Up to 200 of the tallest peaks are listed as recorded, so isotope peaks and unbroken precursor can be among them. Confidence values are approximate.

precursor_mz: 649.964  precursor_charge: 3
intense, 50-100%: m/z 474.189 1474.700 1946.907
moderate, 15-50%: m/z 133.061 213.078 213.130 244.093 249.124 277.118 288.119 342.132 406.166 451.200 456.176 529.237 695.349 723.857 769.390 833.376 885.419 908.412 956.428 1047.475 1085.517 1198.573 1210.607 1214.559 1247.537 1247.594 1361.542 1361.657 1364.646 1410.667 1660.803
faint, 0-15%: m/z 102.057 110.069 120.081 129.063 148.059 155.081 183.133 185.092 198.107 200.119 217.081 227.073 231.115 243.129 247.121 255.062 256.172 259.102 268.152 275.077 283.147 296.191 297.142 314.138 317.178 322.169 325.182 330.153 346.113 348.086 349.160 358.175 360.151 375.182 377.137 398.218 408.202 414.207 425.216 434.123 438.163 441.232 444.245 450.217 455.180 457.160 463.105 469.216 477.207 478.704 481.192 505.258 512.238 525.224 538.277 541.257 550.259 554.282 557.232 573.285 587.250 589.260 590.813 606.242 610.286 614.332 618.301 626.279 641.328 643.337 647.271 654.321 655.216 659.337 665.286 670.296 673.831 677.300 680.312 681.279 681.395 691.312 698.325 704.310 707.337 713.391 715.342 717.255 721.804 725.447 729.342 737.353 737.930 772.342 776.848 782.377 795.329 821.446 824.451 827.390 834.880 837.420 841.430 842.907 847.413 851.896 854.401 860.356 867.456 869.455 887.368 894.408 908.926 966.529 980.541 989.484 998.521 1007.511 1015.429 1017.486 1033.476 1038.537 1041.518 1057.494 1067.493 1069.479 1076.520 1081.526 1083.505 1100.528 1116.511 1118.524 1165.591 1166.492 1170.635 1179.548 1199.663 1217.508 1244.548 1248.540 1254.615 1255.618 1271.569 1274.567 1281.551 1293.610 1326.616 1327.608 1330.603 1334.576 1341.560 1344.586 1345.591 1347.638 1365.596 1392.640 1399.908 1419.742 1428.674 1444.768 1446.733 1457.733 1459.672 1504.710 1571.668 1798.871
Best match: FEEAEQVREENLPDEN (probable)
Matched intensity: 31%; Bonds covered: 13 of 15; Species: Homo sapiens; Measured neutral mass: 1946.870 Da; Order not fixed by the main ion series: F1-E2, D14-E15
Assignments: 133.06 = y1 | 377.14 = y3 | 474.19 = y4 | 587.25 = y5 | 1214.56 = y10 | 277.12 = b2 | 406.17 = b3 | 477.21 = b4 | 606.24 = b5 | 833.38 = b7 | 989.48 = b8 | 1118.52 = b9 | 1247.54 = b10 | 1361.66 = b11 | 1474.70 = b12 | 908.41 = b15²⁺ | 244.09 = y2-H2O | 456.18 = y4-H2O | 457.16 = y4-NH3 | 827.39 = y14-H2O²⁺ | 259.10 = b2-H2O | 717.26 = b6-NH3 | 1100.53 = b9-H2O | 1344.59 = b11-NH3 | 729.34 = b12-NH3²⁺ | 834.88 = b14-H2O²⁺ | 249.12 = a2 | 342.13 = int. PDE | 529.24 = int. REEN | 102.06 = immonium E | 120.08 = immonium F | 908.93 = b15²⁺+i | 1248.54 = b10+i | 1345.59 = b11-NH3+i

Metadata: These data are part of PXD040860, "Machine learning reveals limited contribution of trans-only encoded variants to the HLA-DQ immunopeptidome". Sample species: Homo sapiens. Sample conditions: run type: fraction series; strain: IHW09093; material: HLA-homozygous B lymphoblastoid cells; medium: RPMI with 15% fetal bovine serum and sodium pyruvate; extract: HLA-DQ-bound peptides (SPVL3 antibody affinity eluate); fraction: RP-HPLC fraction 18. A protease was not used on the sample before the peptides were measured. Acquired on TripleTOF 5600.